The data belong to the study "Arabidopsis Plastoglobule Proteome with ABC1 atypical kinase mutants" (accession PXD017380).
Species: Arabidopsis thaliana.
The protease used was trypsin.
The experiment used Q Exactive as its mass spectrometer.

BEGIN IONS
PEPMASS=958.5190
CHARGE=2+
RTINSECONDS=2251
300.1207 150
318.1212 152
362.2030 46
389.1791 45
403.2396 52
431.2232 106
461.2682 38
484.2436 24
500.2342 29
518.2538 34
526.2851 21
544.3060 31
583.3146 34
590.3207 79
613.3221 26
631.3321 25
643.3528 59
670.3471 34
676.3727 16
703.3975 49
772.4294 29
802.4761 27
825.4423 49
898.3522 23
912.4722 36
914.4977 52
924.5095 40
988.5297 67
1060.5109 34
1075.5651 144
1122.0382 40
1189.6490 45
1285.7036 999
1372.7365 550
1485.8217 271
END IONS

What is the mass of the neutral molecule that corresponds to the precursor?
1915.023 Da, from (m/z − 1.00728) × 2.

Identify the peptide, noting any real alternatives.
TSEILSPISGEVIEVNTK (99%)

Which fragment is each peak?
362.20: y3, 461.27: y4, 590.32: y5, 703.40: y6, 802.48: y7, 988.53: y9, 1075.57: y10, 1285.70: y12, 643.35: y12 2+, 1372.74: y13, 1485.82: y14, 544.31: b5, 631.33: b6, 914.50: y8-NH3, 300.12: b3-H2O, 526.29: b5-H2O, 613.32: b6-H2O, 484.24: int. PISGE, 583.31: int. PISGEV

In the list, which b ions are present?
b5 and b6.

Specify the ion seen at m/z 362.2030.
For m/z 362.2030, the assignment is y3: the last 3 residues (NTK), charge 1+.

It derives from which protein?
Glycine cleavage system H protein 3, mitochondrial (GDH3, Q9LQL0), residues 100 to 117; number of other genes with the same peptide: 1.